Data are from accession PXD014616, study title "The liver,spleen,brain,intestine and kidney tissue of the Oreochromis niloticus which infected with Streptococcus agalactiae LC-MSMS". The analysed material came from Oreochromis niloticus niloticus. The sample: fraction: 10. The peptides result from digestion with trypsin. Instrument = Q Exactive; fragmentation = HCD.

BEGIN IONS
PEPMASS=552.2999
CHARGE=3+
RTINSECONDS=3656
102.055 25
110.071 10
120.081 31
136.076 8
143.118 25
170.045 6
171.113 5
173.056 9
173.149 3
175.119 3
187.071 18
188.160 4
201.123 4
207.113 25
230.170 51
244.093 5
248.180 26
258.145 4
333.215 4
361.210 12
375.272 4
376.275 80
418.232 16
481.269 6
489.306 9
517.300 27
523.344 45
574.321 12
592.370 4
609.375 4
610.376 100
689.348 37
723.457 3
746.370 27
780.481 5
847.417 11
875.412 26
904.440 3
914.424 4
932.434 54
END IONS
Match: [+229.1629]-MGVGDGEGISFK[+229.1629]
Confidence in the match: near certain, 99%
Competing matches: none
Formula: C67[13C]8H121N15[15N]2O22S
Error: -1.4 ppm
Backbone bonds with an ion: 11 of 11
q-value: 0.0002
Protein match: S100/CaBP-9k-type calcium binding subdomain domain-containing protein (s100v2, A0A669D1W9)
Position in protein: 91-102
Neutral mass: 1653.878 Da
Residues whose order the peaks leave open: none
Interpreted peaks: 102.055 E immonium; 120.081 F immonium; 143.118 int GI-CO; 171.113 int GI; 173.056 int GD; 187.071 int GE; 201.123 int IS; 230.170 cleaved tag; 244.093 int GEG; 258.145 int GIS; 333.215 a1+; 361.210 b1+; 376.275 y1+; 418.232 b2+; 489.306 a3+; 517.300 b3+; 523.344 y2+; 574.321 b4+; 592.370 y3-H2O+; 610.376 y3+; 689.348 b5+; 723.457 y4+; 746.370 b6+; 780.481 y5+; 847.417 a7+; 875.412 b7+; 904.440 a8+; 914.424 b8-H2O+; 932.434 b8+